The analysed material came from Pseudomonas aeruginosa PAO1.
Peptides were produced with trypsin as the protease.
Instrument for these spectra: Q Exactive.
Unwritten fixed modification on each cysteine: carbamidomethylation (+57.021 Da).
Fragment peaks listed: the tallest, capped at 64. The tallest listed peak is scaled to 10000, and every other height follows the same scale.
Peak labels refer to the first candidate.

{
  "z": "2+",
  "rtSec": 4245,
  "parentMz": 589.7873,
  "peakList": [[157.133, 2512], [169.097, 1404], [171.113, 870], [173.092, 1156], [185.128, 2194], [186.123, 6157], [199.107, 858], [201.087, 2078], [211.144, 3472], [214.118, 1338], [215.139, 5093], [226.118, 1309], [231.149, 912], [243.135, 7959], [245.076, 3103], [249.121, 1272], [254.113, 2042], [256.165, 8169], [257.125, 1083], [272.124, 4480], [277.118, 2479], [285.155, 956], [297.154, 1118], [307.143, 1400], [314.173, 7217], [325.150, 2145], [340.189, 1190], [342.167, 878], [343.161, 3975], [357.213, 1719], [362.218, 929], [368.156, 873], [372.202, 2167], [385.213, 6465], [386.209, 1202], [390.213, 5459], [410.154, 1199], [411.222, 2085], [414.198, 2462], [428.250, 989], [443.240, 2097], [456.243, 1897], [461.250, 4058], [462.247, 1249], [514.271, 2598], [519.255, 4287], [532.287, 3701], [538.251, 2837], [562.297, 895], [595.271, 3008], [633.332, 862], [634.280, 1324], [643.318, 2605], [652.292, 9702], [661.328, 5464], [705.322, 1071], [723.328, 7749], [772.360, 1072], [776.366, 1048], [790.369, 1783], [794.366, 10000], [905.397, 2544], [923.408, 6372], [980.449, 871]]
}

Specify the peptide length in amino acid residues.
Length: 12 residues.

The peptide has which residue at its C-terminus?
Aspartate, written D.

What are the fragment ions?
245.076 y(2)-H2O; 254.113 internal-EAA-H2O; 256.165 b(3); 257.125 internal-AAGG; 272.124 internal-EAA; 390.213 internal-GGKF; 410.154 y(3); 428.250 a(5); 456.243 b(5); 538.251 y(4); 595.271 y(5); 634.280 y(6)-H2O; 652.292 y(6); 705.322 y(7)-H2O; 723.328 y(7); 794.366 y(8); 905.397 y(9)-H2O; 923.408 y(9)

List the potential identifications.
1. AAIEAAGGKFED (prob. 0.99)

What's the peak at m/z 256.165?
The peak at m/z 256.165 comes from b(3), that is, the first 3 residues (AAI), charge 1+.

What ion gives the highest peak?
The ion y(8) gives the peak at m/z 794.366; it corresponds to the last 8 residues (AAGGKFED), charge 1+.